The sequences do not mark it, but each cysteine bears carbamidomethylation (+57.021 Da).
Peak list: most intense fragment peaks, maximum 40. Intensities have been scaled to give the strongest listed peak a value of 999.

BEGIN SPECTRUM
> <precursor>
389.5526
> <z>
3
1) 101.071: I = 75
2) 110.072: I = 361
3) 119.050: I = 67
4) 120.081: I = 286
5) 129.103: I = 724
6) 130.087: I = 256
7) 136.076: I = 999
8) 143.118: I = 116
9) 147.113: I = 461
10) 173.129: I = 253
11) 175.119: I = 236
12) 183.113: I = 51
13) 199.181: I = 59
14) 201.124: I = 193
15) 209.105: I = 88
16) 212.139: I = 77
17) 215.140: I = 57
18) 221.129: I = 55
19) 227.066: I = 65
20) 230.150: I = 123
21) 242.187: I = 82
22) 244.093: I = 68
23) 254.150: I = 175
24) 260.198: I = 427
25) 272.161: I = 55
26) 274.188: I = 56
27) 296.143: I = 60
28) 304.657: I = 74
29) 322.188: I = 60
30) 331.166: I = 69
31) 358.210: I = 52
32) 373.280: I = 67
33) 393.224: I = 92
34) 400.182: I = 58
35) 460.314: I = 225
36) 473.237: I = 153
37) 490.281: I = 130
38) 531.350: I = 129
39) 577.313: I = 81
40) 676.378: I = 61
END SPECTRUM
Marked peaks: 136.076 [imm(Y)] | 129.103 [y1-H2O] | 147.113 [y1] | 260.198 [y2] | 130.087 [y1-NH3] | 173.129 [int(SI-CO)] | 460.314 [y4] | 201.124 [int(SI)] | 254.150 [int(ASI-H2O)] | 473.237 [b4] | 531.350 [y5] | 230.150 [b2] | 242.187 [y2-H2O] | 212.139 [b2-H2O] | 101.071 [imm(Q)] | 244.093 [int(QD)] | 373.280 [y3] | 272.161 [int(ASI)] | 358.210 [b3] | 183.113 [int(SI-H2O)]
Interpretation: TKQDYASILK (confidence 99%)
Chemical formula: C52H87N13O17
Monoisotopic mass: 1165.6343 Da
Backbone bonds with an ion: 8 of 9
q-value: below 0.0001
Measured neutral mass: 1165.636 Da
Residues whose order the peaks leave open: T1-K2

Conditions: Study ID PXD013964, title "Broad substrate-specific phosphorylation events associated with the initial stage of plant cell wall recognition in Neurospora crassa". The sample was taken from Neurospora crassa. Sample conditions: strain: FGSC 2489; genotype: wild type; medium: Vogel's salts, pre-grown on 2% sucrose; treatment: D-xylose; dose: 2 mM; time: 2 minute. Protein digestion was performed with trypsin. Acquired on Q Exactive.